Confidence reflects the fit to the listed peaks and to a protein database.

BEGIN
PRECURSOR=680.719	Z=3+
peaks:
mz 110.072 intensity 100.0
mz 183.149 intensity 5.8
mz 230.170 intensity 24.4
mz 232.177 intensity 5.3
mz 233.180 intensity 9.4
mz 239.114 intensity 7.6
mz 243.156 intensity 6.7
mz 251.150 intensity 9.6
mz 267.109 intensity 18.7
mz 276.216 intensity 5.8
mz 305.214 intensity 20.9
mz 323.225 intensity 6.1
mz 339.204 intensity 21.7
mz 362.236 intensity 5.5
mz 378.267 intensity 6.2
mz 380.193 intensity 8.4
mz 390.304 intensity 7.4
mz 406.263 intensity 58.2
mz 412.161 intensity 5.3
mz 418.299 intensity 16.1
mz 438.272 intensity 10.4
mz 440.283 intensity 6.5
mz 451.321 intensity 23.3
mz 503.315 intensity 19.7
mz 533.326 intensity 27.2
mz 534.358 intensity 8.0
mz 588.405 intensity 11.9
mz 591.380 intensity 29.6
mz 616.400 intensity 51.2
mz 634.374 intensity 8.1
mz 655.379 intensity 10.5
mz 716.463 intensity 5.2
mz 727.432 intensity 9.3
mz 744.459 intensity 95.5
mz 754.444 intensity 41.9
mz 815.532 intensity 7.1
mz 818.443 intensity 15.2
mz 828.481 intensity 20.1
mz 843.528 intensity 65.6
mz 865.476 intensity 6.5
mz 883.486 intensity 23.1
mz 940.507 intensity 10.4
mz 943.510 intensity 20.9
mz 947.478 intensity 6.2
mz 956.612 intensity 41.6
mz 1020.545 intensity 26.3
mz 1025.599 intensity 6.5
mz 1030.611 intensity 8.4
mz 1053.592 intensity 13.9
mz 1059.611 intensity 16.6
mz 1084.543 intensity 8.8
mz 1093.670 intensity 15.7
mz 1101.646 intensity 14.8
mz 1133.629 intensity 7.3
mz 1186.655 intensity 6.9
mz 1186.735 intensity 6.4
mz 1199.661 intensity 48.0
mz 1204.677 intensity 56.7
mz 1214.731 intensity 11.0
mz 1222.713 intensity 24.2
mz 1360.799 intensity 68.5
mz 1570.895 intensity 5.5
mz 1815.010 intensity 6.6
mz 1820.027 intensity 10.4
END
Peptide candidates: {"(tmtpro)-TPIQVLHEYGM(ox)K(tmtpro)": 0.99}
Elemental formula: C80[13C]14H152N18[15N]4O25S; Share of listed intensity explained: 63%; Backbone bonds with an ion: 10 of 11; From protein: Interferon-inducible double-stranded RNA-dependent protein kinase activator A (PRKRA, O75569); Organism: Homo sapiens
Explained peaks:
m/z 110.072: Imm-H
m/z 239.114: HE-CO internal
m/z 251.150: LH internal
m/z 267.109: HE internal
m/z 305.214: intact tag
m/z 339.204: PIQ internal
m/z 378.267: a1
m/z 380.193: LHE internal
m/z 406.263: b1
m/z 438.272: PIQV internal
m/z 451.321: y1
m/z 503.315: b2
m/z 534.358: y2-CH4SO
m/z 588.405: a3
m/z 591.380: y3-CH4SO
m/z 616.400: b3
m/z 655.379: y3
m/z 716.463: a4
m/z 727.432: b4-NH3
m/z 744.459: b4
m/z 754.444: y4-CH4SO
m/z 815.532: a5
m/z 818.443: y4
m/z 843.528: b5
m/z 883.486: y5-CH4SO
m/z 947.478: y5
m/z 956.612: b6
m/z 1020.545: y6-CH4SO
m/z 1084.543: y6
m/z 1093.670: b7
m/z 1133.629: y7-CH4SO
m/z 1222.713: b8
m/z 1570.895: y11-CH4SO

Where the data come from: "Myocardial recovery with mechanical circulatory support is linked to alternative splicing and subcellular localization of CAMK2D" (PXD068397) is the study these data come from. Derived from Homo sapiens. The proteins had been digested by trypsin. Instrument | Q Exactive HF-X. Note that fragments of known charge are reported as if singly charged.